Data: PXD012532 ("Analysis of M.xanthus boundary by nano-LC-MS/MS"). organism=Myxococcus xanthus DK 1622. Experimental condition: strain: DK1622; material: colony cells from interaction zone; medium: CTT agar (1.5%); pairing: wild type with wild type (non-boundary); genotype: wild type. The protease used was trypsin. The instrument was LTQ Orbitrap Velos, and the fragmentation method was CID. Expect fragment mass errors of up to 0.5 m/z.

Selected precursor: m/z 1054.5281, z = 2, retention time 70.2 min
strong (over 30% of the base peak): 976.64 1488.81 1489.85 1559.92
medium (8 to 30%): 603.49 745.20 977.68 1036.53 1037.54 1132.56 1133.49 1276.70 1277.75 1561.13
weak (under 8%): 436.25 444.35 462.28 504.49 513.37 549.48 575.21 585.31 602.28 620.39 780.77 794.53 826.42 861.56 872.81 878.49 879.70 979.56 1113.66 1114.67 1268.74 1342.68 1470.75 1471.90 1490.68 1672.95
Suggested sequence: YSNALAPDYHPAGGSLTFVK
Estimated probability: 90%
Formula: C97H142N24O29 | Theoretical neutral mass: 2107.0375 Da | Share of listed intensity explained: 73% | Bond coverage: 6 of 19 | Source protein: Uncharacterized protein (MXAN_6751, Q1CXK5) | Location: 178-197 | Neutral mass: 2107.042 Da | Residues the ladder does not order: Y1-A4, P7-D8, P11-K20
Fragment annotation: y14 (1488.81) | y14 iso1 (1489.85) | y10 (976.64) | y15 (1559.92) | y10 iso1 (977.68) | b10 (1132.56) | y12 (1276.70) | b6-NH3 (603.49) | y12 iso1 (1277.75) | y14^2 (745.20) | b10 iso1 (1133.49) | y11 (1113.66) | b6 (620.39) | y16 (1672.95) | y9-H2O (861.56) | y14-NH3 (1471.90) | y14-H2O (1470.75) | b4 (436.25) | b6-H2O (602.28)